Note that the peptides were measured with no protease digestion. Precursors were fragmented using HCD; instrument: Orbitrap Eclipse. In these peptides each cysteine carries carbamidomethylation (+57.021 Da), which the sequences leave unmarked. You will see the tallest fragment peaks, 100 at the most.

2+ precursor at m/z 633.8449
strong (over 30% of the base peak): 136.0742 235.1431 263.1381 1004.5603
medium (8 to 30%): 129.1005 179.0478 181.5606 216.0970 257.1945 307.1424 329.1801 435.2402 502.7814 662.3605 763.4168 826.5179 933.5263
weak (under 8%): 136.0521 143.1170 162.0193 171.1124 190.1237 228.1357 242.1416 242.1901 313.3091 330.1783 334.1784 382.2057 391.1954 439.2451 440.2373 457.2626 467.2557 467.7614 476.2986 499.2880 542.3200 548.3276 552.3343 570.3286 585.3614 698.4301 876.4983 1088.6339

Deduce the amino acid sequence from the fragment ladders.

The neutral mass calculated from the precursor m/z 633.8449 and charge 2+ is 1265.675 Da.

y-ion ladder, read starting at the C-terminus, from H2O plus a proton (19.018):
y1 179.0478: +160.0300 = C(+57.02)
y2 307.1424: +128.0946 = K
y3 435.2402: +128.0978 = K
y4 548.3276: +113.0874 = L/I
y5 662.3605: +114.0329 = N
y6 763.4168: +101.0563 = T
y7 876.4983: +113.0815 = L/I
y8 933.5263: +57.0280 = G
y9 1004.5603: +71.0340 = A
Mass difference, last y ion to MH+: 262.12 = a gap, perhaps V + Y

b series, reading in from the N-terminus, initial value a proton (1.007):
b2 263.1381: +262.1308 = a gap, perhaps V + Y
b3 334.1784: +71.0403 = A
b4 391.1954: +57.0170 = G
b ion 1088.6339: +697.4385 = a gap, not read here
Last b ion to MH+ minus water: 160.04 = C(+57.02)

From these steps alone: <262.1308>AGLTNLKKC. Read L as L or I.

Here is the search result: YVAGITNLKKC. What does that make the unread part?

YV accounts for the 262.1308 gap (calc. 262.132).
The peptide's calculated mass is 1265.680 Da.

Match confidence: 99%
What each peak is: 235.1431 [a2+]; 136.0742 [Imm-Y]; 1004.5603 [y9+]; 263.1381 [b2+]; 763.4168 [y6+]; 502.7814 [y9++]; 933.5263 [y8+]; 307.1424 [y2+]; 435.2402 [y3+]; 216.0970 [internal TN]; 179.0478 [y1+]; 662.3605 [y5+]; 329.1801 [internal ITN]; 257.1945 [internal KK]; 391.1954 [b4+]; 548.3276 [y4+]; 143.1170 [internal VA-CO]; 171.1124 [internal VA]; 876.4983 [y7+]; 228.1357 [internal NL]; 467.7614 [y8++ iso1]; 1088.6339 [b10+]; 467.2557 [y8++]; 334.1784 [b3+]; 382.2057 [y6++]